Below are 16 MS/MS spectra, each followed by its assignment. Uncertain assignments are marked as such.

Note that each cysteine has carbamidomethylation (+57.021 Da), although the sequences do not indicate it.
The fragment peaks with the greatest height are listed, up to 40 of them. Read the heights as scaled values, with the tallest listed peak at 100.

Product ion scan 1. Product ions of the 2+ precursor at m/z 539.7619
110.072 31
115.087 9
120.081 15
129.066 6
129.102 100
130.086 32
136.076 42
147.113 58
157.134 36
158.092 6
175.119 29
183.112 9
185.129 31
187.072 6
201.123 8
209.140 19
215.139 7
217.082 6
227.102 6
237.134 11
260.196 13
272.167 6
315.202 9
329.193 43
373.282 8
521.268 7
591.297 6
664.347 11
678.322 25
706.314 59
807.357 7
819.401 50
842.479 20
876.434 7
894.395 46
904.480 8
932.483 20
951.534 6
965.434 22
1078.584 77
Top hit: IASESFDGPR [almost certain]
Chemical formula: C46H71N13O17; Precursor mass error: +0.1 ppm; Precursor neutral mass: 1077.509 Da; Order not fixed by the main ion series: S3-E4, S5-D7
Matched peaks: 120.081 immonium F, 157.134 a2+, 158.092 y1-NH3+, 175.119 y1+, 185.129 b2+, 329.193 y3+, 678.322 y6+, 807.357 b8+, 894.395 y8+, 965.434 y9+

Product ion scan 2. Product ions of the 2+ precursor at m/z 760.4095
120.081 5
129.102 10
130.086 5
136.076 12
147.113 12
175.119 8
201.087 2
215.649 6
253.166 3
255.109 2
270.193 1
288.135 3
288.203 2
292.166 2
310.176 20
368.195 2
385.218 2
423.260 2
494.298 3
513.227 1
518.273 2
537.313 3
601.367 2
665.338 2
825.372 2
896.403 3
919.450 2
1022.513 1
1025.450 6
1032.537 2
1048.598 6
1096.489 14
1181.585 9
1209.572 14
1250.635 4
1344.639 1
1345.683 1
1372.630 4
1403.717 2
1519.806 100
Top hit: IRDLYEQ[Deamidated]IIAER [highly likely]
Chemical formula: C67H110N18O22; Precursor mass error: +0.2 ppm; Precursor neutral mass: 1518.804 Da; Order not fixed by the main ion series: I1-R2, Y5-Q7, I9-E11
Matched peaks: 136.076 immonium Y, 175.119 y1+, 253.166 b2-NH3+, 270.193 b2+, 368.195 b3-NH3+, 385.218 b3+, 601.367 y5+, 919.450 b7+, 1022.513 y8+, 1032.537 b8+, 1250.635 y10+, 1519.806 parent+

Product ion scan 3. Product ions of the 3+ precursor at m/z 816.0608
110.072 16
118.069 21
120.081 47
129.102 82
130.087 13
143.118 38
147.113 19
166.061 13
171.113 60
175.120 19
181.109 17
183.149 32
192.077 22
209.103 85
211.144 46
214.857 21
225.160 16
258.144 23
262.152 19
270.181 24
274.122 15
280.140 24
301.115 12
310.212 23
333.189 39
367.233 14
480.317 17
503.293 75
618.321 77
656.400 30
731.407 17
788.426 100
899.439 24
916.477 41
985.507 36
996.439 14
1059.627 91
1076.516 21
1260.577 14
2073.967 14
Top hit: GLVPLVGSNDESW[Oxidation]CQGLDGLASR [more likely than not]
Precursor neutral mass: 2445.161 Da
Matched peaks: 143.118 a2+, 171.113 b2+, 175.120 y1+, 183.149 internal-PL-CO, 211.144 internal-PL, 262.152 y2+, 270.181 b3+, 310.212 internal-LVP, 333.189 y3+, 367.233 b4+, 480.317 b5+, 503.293 y5+, 618.321 y6+, 731.407 y7+, 788.426 y8+, 916.477 y9+, 1076.516 y10+, 1260.577 y11-H2O+

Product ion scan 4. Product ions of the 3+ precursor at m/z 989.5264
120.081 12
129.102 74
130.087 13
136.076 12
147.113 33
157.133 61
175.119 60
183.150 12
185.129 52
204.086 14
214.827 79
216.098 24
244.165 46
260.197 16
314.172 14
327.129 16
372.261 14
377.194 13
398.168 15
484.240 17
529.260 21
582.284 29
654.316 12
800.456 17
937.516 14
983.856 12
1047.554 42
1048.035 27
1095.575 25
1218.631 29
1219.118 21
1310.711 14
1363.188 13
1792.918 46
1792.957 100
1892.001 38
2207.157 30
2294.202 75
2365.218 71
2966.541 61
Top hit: AIENTAASISDVPEEKLTTGHGLLQVDR as its M+2 isotope [highly likely]
Chemical formula: C126H210N36O46; Precursor neutral mass: 2965.557 Da (M+2 peak); Order not fixed by the main ion series: A1-I2, N4-T5, S10-D11, P13-T18, T19-G20, G22-D27
Matched peaks: 157.133 a2+, 175.119 y1+, 185.129 b2+, 216.098 internal-NT, 314.172 b3+, 484.240 internal-PEEK, 529.260 b5+, 582.284 b6-H2O+, 654.316 b7-NH3+, 800.456 y7+, 937.516 y8+, 1047.554 y19++, 1095.575 y10+, 1218.631 y23++, 1792.957 y16+, 1892.001 y17+, 2207.157 y20+, 2294.202 y21+, 2365.218 y22+

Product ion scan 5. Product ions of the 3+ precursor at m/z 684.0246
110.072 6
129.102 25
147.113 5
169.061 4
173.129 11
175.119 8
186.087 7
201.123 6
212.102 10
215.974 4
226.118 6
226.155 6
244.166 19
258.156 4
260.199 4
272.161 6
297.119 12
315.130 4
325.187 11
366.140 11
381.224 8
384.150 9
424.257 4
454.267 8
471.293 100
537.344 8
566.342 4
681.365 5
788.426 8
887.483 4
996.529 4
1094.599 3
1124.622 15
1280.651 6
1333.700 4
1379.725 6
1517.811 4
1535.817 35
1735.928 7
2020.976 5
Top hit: EGQSIGVVADGLDKN[Deamidated]GKPHK [highly likely] / EGQSIGVVADGLDKN[Deamidated]GKHPK [less likely]
These differ by one swap of neighbours.
Chemical formula: C87H144N26O31; Precursor mass error: +1.4 ppm; Precursor neutral mass: 2049.052 Da; Order not fixed by the main ion series: E1-Q3, S4-I5, G6-V7, A9-D10, G11-K14, G16-K17, P18-H19
Matched peaks (top candidate): 110.072 immonium H, 129.102 y1-H2O+, 147.113 y1+, 169.061 b2-H2O+, 297.119 b3-H2O+, 315.130 b3+, 381.224 y3+, 384.150 b4-H2O+, 566.342 y5+, 681.365 y6+, 1094.599 y10+, 1280.651 y12+, 1379.725 y13+, 1517.811 y15-H2O+, 1535.817 y15+, 1735.928 y17+

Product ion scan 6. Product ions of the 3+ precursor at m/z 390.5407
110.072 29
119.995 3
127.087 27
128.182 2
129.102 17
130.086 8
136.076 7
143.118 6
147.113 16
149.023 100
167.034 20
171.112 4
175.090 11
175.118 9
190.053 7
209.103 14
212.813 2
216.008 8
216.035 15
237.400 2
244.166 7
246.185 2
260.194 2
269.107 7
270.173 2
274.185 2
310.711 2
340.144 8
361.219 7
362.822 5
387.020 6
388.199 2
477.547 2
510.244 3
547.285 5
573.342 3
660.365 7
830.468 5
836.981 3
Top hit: AMHAVIDRQ[Deamidated]K [about even]
Precursor neutral mass: 1168.600 Da
Matched peaks: 110.072 immonium H, 129.102 y1-H2O+, 130.086 y1-NH3+, 147.113 y1+, 175.090 a2+, 340.144 b3+, 510.244 b5+, 547.285 y4+, 660.365 y5+, 830.468 y7+

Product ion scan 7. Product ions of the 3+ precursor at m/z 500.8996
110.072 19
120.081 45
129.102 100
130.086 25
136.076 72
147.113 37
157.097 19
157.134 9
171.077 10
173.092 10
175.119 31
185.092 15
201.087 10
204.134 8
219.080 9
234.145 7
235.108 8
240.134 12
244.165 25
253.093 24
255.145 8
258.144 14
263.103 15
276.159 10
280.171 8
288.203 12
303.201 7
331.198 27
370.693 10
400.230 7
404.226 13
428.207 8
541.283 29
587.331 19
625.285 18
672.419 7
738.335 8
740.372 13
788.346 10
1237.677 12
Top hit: SPAEAEKYYGET[Formyl]K [about even]
Precursor neutral mass: 1499.677 Da
Matched peaks: 129.102 y1-H2O+, 130.086 y1-NH3+, 136.076 immonium Y, 147.113 y1+, 157.097 a2+, 185.092 b2+, 258.144 y2-H2O+, 625.285 y5+, 788.346 y6+

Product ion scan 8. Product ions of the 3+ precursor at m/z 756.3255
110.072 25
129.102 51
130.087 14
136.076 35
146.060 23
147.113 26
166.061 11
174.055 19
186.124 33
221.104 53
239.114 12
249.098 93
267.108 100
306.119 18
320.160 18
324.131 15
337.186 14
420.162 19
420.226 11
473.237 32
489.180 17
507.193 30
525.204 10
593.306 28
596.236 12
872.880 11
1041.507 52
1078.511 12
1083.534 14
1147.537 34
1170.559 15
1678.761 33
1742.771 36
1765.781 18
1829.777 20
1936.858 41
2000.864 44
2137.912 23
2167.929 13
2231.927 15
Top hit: EHGNSPGYYDGRYWTM[Oxidation]W[Trp->Kynurenin]K [less likely] / EHGNSPGYYDGRYW[Oxidation]TMW[Trp->Kynurenin]K [less likely]
The site of the modification is ambiguous.
Precursor neutral mass: 2265.955 Da
Matched peaks (top candidate): 110.072 immonium H, 129.102 y1-H2O+, 130.087 y1-NH3+, 136.076 immonium Y, 147.113 y1+, 239.114 a2+, 249.098 b2-H2O+, 267.108 b2+, 306.119 b3-H2O+, 320.160 y2-NH3+, 324.131 b3+, 337.186 y2+, 420.162 b4-H2O+, 420.226 y3-CH4SO+, 507.193 b5-H2O+, 525.204 b5+, 596.236 internal-PGYYD, 1083.534 y8-CH4SO+, 1147.537 y8+, 1678.761 y13-CH4SO+, 1742.771 y13+, 1829.777 y14+, 1936.858 y16-CH4SO+, 2000.864 y16+, 2137.912 y17+

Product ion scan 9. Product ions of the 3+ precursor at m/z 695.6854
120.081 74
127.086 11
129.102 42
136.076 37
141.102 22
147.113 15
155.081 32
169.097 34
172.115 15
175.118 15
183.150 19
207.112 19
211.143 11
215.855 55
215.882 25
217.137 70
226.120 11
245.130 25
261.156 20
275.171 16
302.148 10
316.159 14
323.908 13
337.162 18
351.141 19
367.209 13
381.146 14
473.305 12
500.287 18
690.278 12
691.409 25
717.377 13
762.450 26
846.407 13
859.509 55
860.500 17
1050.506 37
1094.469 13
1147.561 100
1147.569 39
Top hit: FSTSIKDEEGMPAFALVNK as its M+1 isotope [highly likely]
Chemical formula: C93H146N22O30S; Precursor neutral mass: 2084.034 Da (M+1 peak); Order not fixed by the main ion series: F1-M11, F14-A15, L16-V17
Matched peaks: 120.081 immonium F, 129.102 y1-H2O+, 147.113 y1+, 207.112 a2+, 261.156 y2+, 473.305 y4+, 500.287 internal-PAFAL, 691.409 y6+, 762.450 y7+, 859.509 y8+

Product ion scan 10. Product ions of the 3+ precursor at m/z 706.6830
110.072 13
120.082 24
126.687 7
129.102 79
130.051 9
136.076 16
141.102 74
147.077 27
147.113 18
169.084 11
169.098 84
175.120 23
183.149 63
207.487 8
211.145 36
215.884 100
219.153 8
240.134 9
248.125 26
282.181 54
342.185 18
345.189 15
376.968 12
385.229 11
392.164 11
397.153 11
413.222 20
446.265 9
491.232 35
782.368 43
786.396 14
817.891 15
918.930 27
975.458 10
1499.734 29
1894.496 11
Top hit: APLMAAPDW[Oxidation]EEKEM[Oxidation]ALRK [less likely] / APLMAAP[Oxidation]DWEEKEM[Oxidation]ALRK [less likely]
The site of the modification is ambiguous.
Precursor neutral mass: 2117.027 Da
Matched peaks (top candidate): 129.102 y1-H2O+, 141.102 a2+, 147.113 y1+, 169.098 b2+, 240.134 internal-AAP, 282.181 b3+, 342.185 internal-PLM, 413.222 b4+, 446.265 y7++, 782.368 y12++, 817.891 y13++, 918.930 y15++, 975.458 y16++

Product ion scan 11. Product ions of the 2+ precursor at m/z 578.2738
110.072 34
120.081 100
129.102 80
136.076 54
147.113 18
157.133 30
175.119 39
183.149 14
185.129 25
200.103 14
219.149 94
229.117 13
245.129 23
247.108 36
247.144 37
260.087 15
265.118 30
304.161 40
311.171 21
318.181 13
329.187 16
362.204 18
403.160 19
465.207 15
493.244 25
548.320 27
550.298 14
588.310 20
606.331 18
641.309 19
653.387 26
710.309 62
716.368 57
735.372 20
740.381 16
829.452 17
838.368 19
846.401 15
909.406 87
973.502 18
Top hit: FVAQGAYDT[Formyl]R [highly likely]
Chemical formula: C51H74N14O17; Precursor mass error: -2.2 ppm; Precursor neutral mass: 1154.533 Da; Order not fixed by the main ion series: F1-V2, G5-D8
Matched peaks: 120.081 immonium F, 136.076 immonium Y, 175.119 y1+, 200.103 internal-AQ, 219.149 a2+, 247.144 b2+, 304.161 y2+, 318.181 b3+, 710.309 y6+, 838.368 y7+, 909.406 y8+

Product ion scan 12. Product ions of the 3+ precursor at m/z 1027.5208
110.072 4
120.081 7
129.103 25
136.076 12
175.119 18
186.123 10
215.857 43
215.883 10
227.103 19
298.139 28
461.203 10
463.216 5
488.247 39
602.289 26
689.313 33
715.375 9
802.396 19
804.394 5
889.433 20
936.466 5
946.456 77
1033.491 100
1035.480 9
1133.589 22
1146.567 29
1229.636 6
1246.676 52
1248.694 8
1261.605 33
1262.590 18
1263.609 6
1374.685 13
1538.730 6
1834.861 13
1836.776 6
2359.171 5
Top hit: GSGKPIDNGPPILPEAYLDISGSSINPSER [highly likely]
Chemical formula: C134H214N36O47; Precursor mass error: -1.8 ppm; Precursor neutral mass: 3079.541 Da; Order not fixed by the main ion series: G1-I12, P14-Y17, P27-E29
Matched peaks: 136.076 immonium Y, 175.119 y1+, 186.123 internal-GK, 227.103 internal-PE, 298.139 internal-PEA, 461.203 internal-PEAY, 463.216 internal-AYLD, 488.247 y4+, 602.289 y5+, 689.313 internal-PEAYLD, 715.375 y6+, 802.396 y7+, 889.433 y8+, 946.456 y9+, 1033.491 y10+, 1133.589 b12+, 1146.567 y11+, 1229.636 b13-NH3+, 1246.676 b13+, 1261.605 y12+, 1262.590 y24-NH3++, 1374.685 y13+, 1834.861 y17+

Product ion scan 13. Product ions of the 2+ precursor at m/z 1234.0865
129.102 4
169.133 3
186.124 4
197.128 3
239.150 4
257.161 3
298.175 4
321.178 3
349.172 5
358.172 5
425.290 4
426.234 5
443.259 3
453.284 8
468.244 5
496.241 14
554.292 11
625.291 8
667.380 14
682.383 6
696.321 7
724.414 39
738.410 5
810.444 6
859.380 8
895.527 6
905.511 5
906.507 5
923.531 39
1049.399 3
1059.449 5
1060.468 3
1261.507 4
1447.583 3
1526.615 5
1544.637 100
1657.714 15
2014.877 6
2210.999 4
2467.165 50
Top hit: GKAPVTQQLPGESDAEYAEFSS[Formyl]K [about even] / GKAPVTQQLPGESDAEYAEFS[Formyl]SK [about even]
The site of the modification is ambiguous.
Precursor neutral mass: 2466.158 Da
Matched peaks (top candidate): 129.102 y1-H2O+, 169.133 internal-PV-CO, 186.124 b2+, 197.128 internal-PV, 239.150 b3-H2O+, 257.161 b3+, 298.175 internal-PVT, 349.172 y3+, 358.172 internal-TQQ, 425.290 a5+, 426.234 internal-PVTQ, 453.284 b5+, 496.241 y4+, 554.292 internal-PVTQQ, 625.291 y5+, 667.380 internal-PVTQQL, 682.383 b7+, 696.321 y6+, 810.444 b8+, 859.380 y7+, 905.511 b9-H2O+, 906.507 b9-NH3+, 923.531 b9+, 1059.449 y9+, 1261.507 y11+, 1447.583 y13+, 1526.615 y14-H2O+, 1544.637 y14+, 1657.714 y15+, 2014.877 y18+, 2210.999 y20+, 2467.165 parent+

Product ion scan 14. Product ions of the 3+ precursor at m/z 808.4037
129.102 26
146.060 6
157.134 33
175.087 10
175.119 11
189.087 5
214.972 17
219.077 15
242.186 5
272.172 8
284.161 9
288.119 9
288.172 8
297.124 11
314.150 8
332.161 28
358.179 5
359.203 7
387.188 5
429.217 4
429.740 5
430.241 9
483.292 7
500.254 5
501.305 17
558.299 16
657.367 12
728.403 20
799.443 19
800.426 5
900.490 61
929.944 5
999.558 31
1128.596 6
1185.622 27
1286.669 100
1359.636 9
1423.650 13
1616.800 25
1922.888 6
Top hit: ELTGKKPASSLSNNTAYGAPMER as its M+1 isotope [about even] / SPFPAEKSSMSCTAASRPISRR [less likely]
Another sequence also explains some of the peaks.
Precursor neutral mass: 2422.189 Da (M+1 peak)
Matched peaks (top candidate): 175.119 y1+, 657.367 b13++, 800.426 b16++, 999.558 b10+, 1423.650 y13+

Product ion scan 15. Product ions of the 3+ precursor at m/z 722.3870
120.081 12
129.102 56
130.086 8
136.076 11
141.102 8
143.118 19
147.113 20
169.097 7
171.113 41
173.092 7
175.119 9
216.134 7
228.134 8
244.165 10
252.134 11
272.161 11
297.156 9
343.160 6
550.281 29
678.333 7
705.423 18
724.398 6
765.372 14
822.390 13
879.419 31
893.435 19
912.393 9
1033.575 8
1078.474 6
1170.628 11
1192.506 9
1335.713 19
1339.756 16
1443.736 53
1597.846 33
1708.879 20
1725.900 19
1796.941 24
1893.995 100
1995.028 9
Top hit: VATPAQAQEVHANLREW[Trp->Kynurenin]LK [less likely]
Precursor neutral mass: 2164.139 Da
Matched peaks: 129.102 y1-H2O+, 130.086 y1-NH3+, 141.102 internal-PA-CO, 143.118 a2+, 147.113 y1+, 169.097 internal-PA, 171.113 b2+, 173.092 internal-AT, 228.134 internal-NL, 244.165 a3+, 272.161 b3+, 297.156 internal-PAQ, 879.419 b9-NH3+, 1033.575 y8+, 1170.628 y9+, 1597.846 y13+, 1708.879 y14-NH3+, 1725.900 y14+, 1796.941 y15+, 1893.995 y16+, 1995.028 y17+

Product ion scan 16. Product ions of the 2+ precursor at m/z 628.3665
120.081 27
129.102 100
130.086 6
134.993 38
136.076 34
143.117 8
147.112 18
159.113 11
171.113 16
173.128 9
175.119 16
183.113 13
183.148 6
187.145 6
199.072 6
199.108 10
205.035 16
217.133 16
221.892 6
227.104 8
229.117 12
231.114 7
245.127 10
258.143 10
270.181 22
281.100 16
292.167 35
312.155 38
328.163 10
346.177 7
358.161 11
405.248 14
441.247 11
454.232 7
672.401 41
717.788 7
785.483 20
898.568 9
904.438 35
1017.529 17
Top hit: LS[Formyl]ELLGIQVQK [more likely than not] / [Formyl]-LSELLGIQVQK [less likely]
The site of the modification is ambiguous.
Precursor neutral mass: 1254.718 Da
Matched peaks (top candidate): 129.102 y1-H2O+, 130.086 y1-NH3+, 147.112 y1+, 229.117 b2+, 258.143 y2-NH3+, 358.161 b3+, 672.401 y6+, 785.483 y7+, 898.568 y8+

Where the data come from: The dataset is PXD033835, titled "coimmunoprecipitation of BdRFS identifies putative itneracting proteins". The sample material stems from Brachypodium distachyon. Co-IP eluates run briefly on 12.5% SDS-PAGE, excised as single band, reduced, alkylated, in-gel trypsin digested; nanoLC on C18 PepMap 25 cm, 30 min gradient; Q Exactive HF-X top-15 DDA with HCD. The peptides come from proteins digested with trypsin. Note that fragments of known charge are reported as if singly charged.